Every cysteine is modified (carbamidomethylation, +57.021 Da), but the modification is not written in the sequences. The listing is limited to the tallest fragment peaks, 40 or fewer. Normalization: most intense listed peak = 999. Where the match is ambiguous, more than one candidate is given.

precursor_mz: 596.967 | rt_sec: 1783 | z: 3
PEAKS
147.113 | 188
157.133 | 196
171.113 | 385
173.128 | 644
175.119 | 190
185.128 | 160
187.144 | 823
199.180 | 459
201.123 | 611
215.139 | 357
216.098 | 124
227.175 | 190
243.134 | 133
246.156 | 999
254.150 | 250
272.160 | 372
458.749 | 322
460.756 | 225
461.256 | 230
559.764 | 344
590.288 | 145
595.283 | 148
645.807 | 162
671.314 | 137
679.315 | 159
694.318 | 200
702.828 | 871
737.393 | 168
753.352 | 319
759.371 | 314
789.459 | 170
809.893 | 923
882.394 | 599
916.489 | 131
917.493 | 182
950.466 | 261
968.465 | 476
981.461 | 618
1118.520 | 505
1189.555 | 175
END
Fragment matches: 246.156 = y2 | 809.893 = y14^2 | 702.828 = y12^2 | 187.144 = int. IT-CO | 981.461 = y8 | 882.394 = y7 | 1118.520 = y9 | 171.113 = b2 | 272.160 = b3 | 215.139 = int. IT | 559.764 = y9^2 | 753.352 = y6 | 759.371 = y13^2 | 254.150 = b3-H2O | 694.318 = y12-NH3^2 | 175.119 = y1 | 1189.555 = y10 | 645.807 = y11^2 | 595.283 = y10^2 | 590.288 = y5 | 216.098 = int. NT
Possible identities: {"GITINTAHVEYQTDAR": "95%"}
Modified residues: none
Chemical formula: C76H121N23O27
Calculated monoisotopic mass: 1787.8802 Da
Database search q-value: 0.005

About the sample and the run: Mouse cecal microbial communities were incubated anaerobically in diluted medium with inulin, either unlabeled or uniformly 13C-labeled, to trace substrate assimilation into proteins by proteomic stable isotope probing. Samples were taken over a 24-hour time course (0–24 h) with biological replicates and analysed by label-free metaproteomics. Cecal microbial cells incubated anaerobically at 37 °C in 10-fold diluted Gifu medium with 4 g/l inulin or U-13C-inulin; proteins trypsin-digested; label-free DDA LC-MS/MS on Orbitrap Fusion. Cleavage enzyme: trypsin. Precursors were fragmented using HCD; instrument: Orbitrap Fusion.